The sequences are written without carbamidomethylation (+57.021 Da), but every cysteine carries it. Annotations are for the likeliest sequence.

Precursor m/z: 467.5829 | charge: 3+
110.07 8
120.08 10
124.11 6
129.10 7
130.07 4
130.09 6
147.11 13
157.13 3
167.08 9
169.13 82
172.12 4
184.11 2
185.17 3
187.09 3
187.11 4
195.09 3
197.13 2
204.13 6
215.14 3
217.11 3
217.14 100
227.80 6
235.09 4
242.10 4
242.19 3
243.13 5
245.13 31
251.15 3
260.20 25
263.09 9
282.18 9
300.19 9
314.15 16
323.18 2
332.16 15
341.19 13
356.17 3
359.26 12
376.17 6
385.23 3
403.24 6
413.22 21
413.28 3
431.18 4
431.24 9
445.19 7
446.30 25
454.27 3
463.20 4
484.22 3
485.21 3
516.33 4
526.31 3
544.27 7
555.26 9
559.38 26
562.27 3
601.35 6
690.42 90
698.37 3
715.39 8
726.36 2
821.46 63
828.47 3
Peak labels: Imm-H 110.07; Imm-F 120.08; y1-H2O 129.10; y1-NH3 130.09; y1 147.11; y2-NH3 187.11; y2 204.13; b2-H2O 242.10; y3-H2O 323.18; y3 341.19; b3-NH3 356.17; y4 454.27; b4-H2O 484.22; b5-H2O 555.26; y5 601.35; y6 715.39; y7 828.47
Potential peptides: {"QMLEALNFLHGK": "probable, 90%"}
Modified residues: none | Calculated mass: 1399.7282 Da | Matched intensity: 14% | Protein match: Serine/threonine-protein kinase 10 (Stk10, O55098) | Location: 140-151 | Organism: Mus musculus | Measured neutral mass: 1399.727 Da | Stretches of unproven order: Q1-A5
Likely also present: IMMLSVLK (2+, m/z 467.78): b2 245.13; y2 260.20; y3 359.26; b3 376.17; y4 446.30; y5 559.38; y6 690.42; y7 821.46

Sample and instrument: The analysed material came from Mus musculus. The protease used was trypsin. Instrument used: Orbitrap Exploris 480. Fragmentation used: HCD.